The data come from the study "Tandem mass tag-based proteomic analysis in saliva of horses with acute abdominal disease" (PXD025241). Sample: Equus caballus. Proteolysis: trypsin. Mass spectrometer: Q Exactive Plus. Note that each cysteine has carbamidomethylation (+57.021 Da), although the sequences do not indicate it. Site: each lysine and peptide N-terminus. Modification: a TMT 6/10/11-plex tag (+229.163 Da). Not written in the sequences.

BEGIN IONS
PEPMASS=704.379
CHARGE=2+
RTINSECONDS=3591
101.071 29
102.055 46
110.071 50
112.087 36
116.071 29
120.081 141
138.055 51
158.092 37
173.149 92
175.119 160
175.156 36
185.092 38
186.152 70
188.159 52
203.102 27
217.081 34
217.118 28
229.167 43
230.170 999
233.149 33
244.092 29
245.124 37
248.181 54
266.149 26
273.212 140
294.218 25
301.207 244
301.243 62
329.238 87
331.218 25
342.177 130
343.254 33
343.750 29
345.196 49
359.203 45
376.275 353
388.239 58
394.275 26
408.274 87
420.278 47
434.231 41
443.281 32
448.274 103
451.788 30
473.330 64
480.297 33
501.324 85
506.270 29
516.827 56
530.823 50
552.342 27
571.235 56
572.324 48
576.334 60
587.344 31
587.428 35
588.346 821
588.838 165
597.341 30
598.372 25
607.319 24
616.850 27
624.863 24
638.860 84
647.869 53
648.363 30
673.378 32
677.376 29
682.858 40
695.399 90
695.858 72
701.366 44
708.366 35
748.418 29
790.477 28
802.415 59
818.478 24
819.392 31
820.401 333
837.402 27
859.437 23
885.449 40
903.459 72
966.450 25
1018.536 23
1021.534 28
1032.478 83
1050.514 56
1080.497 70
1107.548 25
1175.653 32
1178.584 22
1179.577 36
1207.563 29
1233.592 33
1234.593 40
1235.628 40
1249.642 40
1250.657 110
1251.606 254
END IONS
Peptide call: AFQEDPDK
Confidence: 0.85
Other candidates: none close
Modified residues: only the fixed ones
Formula: C57[13C]8H100N12[15N]2O20
Explained intensity: 46%
Cleavages seen: 5 of 7
Specificity: one end was not made by the enzyme
Order not fixed by the main ion series: E4-D5, P6-D7
Matched peaks:
  376.28 y1
  588.35 y3
  1107.55 y7
  301.21 b1
  448.27 b2
  576.33 b3
  820.40 b5
  1032.48 b7
  273.21 a1
  420.28 a2
  695.86 precursor-NH3^2
  101.07 imm(Q)
  102.06 imm(E)
  120.08 imm(F)
  230.17 whole tag